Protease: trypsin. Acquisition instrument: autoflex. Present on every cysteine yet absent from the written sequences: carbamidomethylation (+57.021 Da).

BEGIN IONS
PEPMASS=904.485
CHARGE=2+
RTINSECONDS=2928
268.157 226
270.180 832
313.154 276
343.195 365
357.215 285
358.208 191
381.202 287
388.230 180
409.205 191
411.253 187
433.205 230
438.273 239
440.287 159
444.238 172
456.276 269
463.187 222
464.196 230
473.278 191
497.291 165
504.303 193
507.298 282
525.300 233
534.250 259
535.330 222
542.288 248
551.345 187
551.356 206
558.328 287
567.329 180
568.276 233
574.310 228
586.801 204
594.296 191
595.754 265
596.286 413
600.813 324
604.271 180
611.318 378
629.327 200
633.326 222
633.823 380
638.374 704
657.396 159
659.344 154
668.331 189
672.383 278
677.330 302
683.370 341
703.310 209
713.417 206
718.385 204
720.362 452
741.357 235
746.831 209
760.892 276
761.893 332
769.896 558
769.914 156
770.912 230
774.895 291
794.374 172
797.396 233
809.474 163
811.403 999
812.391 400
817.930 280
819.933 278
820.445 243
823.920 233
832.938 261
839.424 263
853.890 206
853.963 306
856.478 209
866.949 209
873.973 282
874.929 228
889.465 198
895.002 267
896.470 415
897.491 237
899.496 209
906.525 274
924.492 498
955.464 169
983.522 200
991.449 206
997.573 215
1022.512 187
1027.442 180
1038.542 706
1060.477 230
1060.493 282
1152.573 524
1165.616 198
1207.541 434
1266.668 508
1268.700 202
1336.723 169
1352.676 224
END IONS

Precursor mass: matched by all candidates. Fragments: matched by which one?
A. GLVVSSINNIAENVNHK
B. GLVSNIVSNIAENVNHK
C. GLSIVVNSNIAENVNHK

GLVVSSINNIAENVNHK, choice A.

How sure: 99%
Peak identities: 270.180 -> b3; 438.273 -> b5-18; 456.276 -> b5; 497.291 -> y4; 525.300 -> b6-18; 568.276 -> y10-17^2; 594.296 -> y5-17; 611.318 -> y5; 633.326 -> y11^2; 668.331 -> y12-17^2; 720.362 -> y13^2; 760.892 -> y14-18^2; 769.896 -> y14^2; 794.374 -> y7-17; 811.403 -> y7; 924.492 -> y8; 997.573 -> b10; 1038.542 -> y9; 1152.573 -> y10; 1352.676 -> y12